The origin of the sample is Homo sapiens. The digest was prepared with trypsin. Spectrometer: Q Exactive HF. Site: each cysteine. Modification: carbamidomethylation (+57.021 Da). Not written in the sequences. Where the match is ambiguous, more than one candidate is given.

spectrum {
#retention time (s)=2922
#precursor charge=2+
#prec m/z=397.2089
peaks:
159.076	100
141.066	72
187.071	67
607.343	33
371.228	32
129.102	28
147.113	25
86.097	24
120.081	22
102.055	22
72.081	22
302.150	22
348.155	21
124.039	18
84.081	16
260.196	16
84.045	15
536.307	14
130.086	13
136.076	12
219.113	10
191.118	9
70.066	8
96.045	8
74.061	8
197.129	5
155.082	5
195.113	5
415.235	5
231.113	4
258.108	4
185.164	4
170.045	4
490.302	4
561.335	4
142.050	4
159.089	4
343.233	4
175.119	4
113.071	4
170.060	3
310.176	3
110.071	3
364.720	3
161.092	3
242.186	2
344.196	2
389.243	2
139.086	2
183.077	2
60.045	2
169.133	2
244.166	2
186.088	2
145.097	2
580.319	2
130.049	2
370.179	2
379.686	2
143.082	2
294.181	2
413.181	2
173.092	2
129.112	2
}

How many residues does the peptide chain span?
Number of residues: 7.

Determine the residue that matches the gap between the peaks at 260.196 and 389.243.
The match is threonine (T) with formylation: gap 129.047, residue mass 129.043.

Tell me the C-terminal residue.
It is lysine (K).

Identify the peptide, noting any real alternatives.
- GEAFT[+27.9949]LK (0.90)

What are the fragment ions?
imm. E-H2O	84.05
imm. K-NH3	84.08
imm. L/I	86.10
imm. E	102.06
imm. F	120.08
y1-H2O	129.10
y1-NH3	130.09
y1	147.11
a2	159.08
b2	187.07
int(AF-CO)	191.12
int(AF)	219.11
y2-H2O	242.19
b3	258.11
y2	260.20
int(EAF)	348.16
y3-H2O	371.23
y3	389.24
y4	536.31
y5	607.34